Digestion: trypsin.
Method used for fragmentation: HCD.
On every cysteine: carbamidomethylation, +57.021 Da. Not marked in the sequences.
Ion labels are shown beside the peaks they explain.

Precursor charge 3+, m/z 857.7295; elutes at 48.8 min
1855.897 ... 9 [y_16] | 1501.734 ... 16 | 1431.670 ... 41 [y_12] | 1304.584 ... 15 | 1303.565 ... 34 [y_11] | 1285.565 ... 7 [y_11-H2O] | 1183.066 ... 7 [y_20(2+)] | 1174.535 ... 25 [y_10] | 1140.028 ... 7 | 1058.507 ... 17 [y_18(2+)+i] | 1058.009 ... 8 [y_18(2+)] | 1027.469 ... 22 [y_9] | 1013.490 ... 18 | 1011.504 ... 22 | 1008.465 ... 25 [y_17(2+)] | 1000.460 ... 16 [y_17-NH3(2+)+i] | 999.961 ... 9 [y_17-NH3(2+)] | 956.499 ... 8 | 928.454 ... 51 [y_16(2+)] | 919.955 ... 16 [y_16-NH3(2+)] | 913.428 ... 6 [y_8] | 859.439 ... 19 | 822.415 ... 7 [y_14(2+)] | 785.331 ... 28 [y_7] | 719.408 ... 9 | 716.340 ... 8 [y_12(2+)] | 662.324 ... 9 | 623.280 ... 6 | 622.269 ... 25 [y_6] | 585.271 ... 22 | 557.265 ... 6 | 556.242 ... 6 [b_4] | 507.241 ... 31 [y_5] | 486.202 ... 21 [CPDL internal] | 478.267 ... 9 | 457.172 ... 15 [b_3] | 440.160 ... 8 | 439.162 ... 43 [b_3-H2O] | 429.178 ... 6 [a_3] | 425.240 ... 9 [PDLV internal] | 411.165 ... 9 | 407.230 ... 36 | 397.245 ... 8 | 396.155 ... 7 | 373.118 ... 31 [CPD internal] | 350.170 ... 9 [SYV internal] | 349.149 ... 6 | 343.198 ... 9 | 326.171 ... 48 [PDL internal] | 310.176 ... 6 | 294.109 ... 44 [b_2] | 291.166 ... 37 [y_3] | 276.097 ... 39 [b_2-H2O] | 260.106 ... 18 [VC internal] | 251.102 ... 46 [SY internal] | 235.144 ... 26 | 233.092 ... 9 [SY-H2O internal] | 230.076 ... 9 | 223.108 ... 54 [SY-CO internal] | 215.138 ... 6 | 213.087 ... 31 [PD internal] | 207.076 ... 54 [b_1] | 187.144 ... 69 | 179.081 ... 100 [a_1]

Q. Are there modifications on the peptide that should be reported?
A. Yes, the peptide has carbamylation on the N-terminus.

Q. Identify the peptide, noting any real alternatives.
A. {"(+43.01)-YSYVCPDLVKEFNKYDTDGSK": "almost certain, 99%"}